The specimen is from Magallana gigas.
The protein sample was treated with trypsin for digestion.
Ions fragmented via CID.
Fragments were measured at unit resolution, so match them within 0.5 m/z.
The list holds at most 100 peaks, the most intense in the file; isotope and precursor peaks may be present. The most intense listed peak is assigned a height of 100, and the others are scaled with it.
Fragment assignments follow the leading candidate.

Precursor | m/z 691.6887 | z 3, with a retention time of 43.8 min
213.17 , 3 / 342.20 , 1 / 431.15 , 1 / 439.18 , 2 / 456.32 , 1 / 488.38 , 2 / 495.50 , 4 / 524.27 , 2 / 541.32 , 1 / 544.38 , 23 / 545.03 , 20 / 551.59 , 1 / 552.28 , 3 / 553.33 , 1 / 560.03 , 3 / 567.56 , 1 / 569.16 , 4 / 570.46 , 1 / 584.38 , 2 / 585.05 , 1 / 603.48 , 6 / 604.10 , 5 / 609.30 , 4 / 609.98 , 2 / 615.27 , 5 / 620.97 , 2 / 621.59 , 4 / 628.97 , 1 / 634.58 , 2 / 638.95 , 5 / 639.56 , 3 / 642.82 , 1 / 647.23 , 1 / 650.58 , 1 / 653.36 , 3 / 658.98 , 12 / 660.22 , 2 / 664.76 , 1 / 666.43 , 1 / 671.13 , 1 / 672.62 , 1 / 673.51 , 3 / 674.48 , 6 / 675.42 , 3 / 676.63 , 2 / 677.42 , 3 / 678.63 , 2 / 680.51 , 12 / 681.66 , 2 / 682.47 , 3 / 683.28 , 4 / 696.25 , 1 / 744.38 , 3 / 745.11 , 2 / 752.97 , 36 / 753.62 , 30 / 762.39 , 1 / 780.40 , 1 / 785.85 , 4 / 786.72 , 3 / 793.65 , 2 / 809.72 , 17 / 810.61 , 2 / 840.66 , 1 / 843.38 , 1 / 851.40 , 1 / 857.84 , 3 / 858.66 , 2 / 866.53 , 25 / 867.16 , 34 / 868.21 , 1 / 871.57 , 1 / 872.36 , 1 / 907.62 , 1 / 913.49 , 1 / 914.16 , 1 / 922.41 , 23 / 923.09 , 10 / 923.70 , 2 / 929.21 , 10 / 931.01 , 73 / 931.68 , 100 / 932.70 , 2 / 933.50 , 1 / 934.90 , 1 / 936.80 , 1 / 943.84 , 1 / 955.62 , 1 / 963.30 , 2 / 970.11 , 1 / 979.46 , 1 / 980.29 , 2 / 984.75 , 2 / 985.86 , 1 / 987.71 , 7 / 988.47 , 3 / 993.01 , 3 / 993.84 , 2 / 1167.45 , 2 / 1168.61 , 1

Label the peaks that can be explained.
560.03: y9++, 638.95: y11++ +AS, 752.97: y13++ +NN, 809.72: y14++ +L, 866.53: y15++ +N, 931.01: y16++ +E, 987.71: y17++ +L, 658.98: y17+++, 213.17: b2+ +VL, 683.28: b6+, 793.65: b14++, 439.18: b4-NH3+, 552.28: b5-NH3+, 922.41: y16-NH3++ or y16-H2O++, 553.33: b5-NH3+ isotope

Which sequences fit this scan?
1) VLENLNNASEERTDVLEK | 0.99

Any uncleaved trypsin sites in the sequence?
missed=1; after R12.

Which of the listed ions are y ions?
y9, y11, y13, y14, y15, y16 and y17.